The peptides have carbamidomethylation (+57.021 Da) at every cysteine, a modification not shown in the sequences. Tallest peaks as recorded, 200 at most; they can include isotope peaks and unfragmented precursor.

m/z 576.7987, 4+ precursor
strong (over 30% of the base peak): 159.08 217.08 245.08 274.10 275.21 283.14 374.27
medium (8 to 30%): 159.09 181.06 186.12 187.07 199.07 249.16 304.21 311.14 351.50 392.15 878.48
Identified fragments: y2 = 275.21, y3 = 374.27, b2 = 159.08, b3 = 274.10, internal-DEF = 392.15
Candidates:
* SADEFYLGETGKKFLEDVKK	very likely
Molecular formula: C105H162N24O34
Monoisotopic mass: 2303.1685 Da
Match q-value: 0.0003
Neutral mass: 2303.166 Da

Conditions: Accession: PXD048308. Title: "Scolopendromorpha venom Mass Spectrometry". Recorded for this sample: organism: Hemiscolopendra marginata; material: whole venom; extract: tryptic digest with spiked E. coli protein standards. The protease used was trypsin. The peptides were measured on Q Exactive HF.